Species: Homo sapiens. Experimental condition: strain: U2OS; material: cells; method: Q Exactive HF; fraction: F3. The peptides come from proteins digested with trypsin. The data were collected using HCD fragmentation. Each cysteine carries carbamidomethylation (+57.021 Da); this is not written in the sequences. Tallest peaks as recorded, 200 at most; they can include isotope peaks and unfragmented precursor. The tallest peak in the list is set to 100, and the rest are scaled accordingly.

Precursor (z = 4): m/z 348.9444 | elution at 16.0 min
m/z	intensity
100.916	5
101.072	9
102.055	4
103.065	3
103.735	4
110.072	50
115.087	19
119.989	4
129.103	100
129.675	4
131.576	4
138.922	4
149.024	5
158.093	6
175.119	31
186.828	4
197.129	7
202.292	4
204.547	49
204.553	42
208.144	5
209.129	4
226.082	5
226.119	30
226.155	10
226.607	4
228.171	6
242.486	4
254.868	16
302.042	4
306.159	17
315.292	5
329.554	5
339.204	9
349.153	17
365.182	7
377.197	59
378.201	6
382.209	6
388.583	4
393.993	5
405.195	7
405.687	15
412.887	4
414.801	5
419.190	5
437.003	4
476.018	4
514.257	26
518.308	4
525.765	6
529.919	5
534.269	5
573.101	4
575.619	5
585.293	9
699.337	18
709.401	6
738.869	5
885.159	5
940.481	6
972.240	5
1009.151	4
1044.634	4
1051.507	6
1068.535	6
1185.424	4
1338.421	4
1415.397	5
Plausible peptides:
  VKPQLQNAHAMR (confidence 99%)
Theoretical neutral mass: 1391.7456 Da; Precursor mass error: +2.1 ppm; Explained intensity: 36%; Source protein: Pogo transposable element with KRAB domain (POGK, Q9P215); Measured neutral mass: 1391.748 Da; Residues the ladder does not order: V1-K2, L5-Q6
Ions assigned: 377.197 -> y3; 110.072 -> imm H; 175.119 -> y1; 514.257 -> y4; 699.337 -> y6; 306.159 -> y2; 405.687 -> y7-17^2; 585.293 -> y5; 339.204 -> b6-17^2; 101.072 -> imm Q; 940.481 -> y8; 378.201 -> y3 iso1; 1068.535 -> y9; 158.093 -> y1-17; 1051.507 -> y9-17; 228.171 -> b2